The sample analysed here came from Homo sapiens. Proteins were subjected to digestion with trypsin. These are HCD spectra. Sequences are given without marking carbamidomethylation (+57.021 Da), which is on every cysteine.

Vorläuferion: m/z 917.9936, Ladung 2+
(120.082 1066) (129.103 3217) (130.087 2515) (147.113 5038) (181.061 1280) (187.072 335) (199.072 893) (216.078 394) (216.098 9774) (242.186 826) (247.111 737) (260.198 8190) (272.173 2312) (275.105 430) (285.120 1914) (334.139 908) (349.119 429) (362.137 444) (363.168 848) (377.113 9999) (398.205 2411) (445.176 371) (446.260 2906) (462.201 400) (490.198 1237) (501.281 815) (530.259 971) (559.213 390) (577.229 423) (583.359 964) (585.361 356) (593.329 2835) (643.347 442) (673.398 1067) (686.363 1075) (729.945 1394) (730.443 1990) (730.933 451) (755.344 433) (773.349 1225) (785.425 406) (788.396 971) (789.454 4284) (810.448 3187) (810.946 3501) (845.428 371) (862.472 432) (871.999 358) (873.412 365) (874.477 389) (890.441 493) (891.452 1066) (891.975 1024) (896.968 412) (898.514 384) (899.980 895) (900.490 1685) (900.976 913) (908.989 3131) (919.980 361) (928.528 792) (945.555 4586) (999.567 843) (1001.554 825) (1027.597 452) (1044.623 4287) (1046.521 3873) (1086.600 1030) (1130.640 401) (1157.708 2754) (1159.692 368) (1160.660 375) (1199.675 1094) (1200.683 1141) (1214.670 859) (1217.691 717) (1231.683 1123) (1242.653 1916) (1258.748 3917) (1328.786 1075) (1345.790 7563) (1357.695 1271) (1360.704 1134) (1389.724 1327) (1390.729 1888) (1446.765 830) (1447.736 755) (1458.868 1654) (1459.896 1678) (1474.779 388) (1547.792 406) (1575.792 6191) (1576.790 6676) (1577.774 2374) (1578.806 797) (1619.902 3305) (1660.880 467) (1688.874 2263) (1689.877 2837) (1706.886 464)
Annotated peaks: F immonium = 120.082, y1-H2O = 129.103, y1-NH3 = 130.087, y1 = 147.113, internal GE = 187.072, b2-H2O = 199.072, y2-H2O = 242.186, y2 = 260.198, internal FGE = 334.139, a3 = 349.119, b3 = 377.113, y4 = 446.260, a4 = 462.201, b4 = 490.198, internal PVFGE = 530.259, b5 = 577.229, y5 = 593.329, internal PVFGEL = 643.347, y12++ = 673.398, b12-H2O++ = 686.363, y13++ = 729.945, y13++ 13C = 730.443, b7-H2O = 773.349, b14++ = 788.396, y7 = 789.454, b8-NH3 = 873.412, y15++ = 874.477, prec-H2O++ = 908.989, y8-NH3 = 928.528, y8 = 945.555, y9-NH3 = 1027.597, y9 = 1044.623, y10 = 1157.708, b11 = 1242.653, y11 = 1258.748, y12 = 1345.790, b12 = 1389.724, b12 13C = 1390.729, y13 = 1458.868, a14 = 1547.792, b14 = 1575.792, b14 13C = 1576.790, a15 = 1660.880, b15 = 1688.874, b15 13C = 1689.877
Possible peptides: {"SQ[+0.9840]CLSTLVRPVFGELK": 0.99}
Elemental formula: C81H135N21O25S
Cleavages seen: 12 of 15
Protein: Serine/threonine-protein kinase 25 (STK25, O00506)
Location: 355-370
Taxon: Homo sapiens